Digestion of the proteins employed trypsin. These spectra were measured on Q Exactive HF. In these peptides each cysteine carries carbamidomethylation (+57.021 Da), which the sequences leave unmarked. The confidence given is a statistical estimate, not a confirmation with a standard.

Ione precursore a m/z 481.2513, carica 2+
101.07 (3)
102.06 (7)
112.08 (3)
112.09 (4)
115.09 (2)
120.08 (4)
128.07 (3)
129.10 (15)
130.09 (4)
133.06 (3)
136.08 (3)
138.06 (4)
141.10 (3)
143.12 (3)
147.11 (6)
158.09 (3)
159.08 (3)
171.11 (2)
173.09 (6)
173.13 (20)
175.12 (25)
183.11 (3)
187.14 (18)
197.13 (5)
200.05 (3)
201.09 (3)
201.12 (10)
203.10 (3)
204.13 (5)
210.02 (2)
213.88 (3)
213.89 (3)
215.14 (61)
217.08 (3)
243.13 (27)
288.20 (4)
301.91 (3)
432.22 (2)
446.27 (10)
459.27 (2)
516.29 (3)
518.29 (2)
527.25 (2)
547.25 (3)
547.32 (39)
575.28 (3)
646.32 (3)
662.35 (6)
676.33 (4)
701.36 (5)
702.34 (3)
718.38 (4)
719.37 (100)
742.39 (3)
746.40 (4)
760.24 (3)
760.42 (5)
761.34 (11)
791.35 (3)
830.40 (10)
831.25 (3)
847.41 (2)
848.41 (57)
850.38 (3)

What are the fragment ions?
102.06 is imm(E), 112.09 is imm(R-NH3), 158.09 is y1-NH3, 159.08 is internal TG, 175.12 is y1, 215.14 is a2, 217.08 is internal N(deam)T, 243.13 is b2, 288.20 is y2, 446.27 is y4, 547.32 is y5, 662.35 is y6, 701.36 is y7-H2O, 702.34 is y7-NH3, 719.37 is y7, 830.40 is y8-H2O, 848.41 is y8

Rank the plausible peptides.
IEGN(deam)TGTIR
Confidence: 99%

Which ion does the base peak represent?
The m/z 719.37 peak is y7, meaning the last 7 residues (GNTGTIR), charge 1+.

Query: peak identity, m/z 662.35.
The peak at m/z 662.35 belongs to y6, i.e. the last 6 residues (NTGTIR), charge 1+.